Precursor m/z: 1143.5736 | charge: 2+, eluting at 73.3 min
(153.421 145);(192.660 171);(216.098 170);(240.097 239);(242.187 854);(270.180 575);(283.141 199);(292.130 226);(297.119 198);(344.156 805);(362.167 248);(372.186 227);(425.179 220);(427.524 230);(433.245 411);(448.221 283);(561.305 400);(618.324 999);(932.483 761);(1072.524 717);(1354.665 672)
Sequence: [Carbamidomethyl]-VIYQGVNTPGQPVSLEGQQQS
Probability correct: 40%
Fragment annotation:
y(3) 362.167
y(10) 1072.524
y(13) 1354.665
b(2) 270.180
b(3) 433.245
b(4) 561.305
b(5) 618.324
b(8) 932.483
y(2)-H2O 216.098
y(3)-H2O 344.156
a(2) 242.187
int PGQ 283.141
int YQ 292.130
int GVNT 372.186
int YQGV 448.221

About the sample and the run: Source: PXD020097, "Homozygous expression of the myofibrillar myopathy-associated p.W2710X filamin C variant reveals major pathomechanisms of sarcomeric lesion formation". Material from Mus musculus was analysed. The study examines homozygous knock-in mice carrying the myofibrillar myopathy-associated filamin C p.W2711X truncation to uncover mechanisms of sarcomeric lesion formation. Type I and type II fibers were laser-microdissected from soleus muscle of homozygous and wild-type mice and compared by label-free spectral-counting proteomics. The sample: material: soleus muscle fiber sarcoplasm, laser-microdissected; extract: tryptic digest. The digest was prepared with trypsin. The instrument was Q Exactive.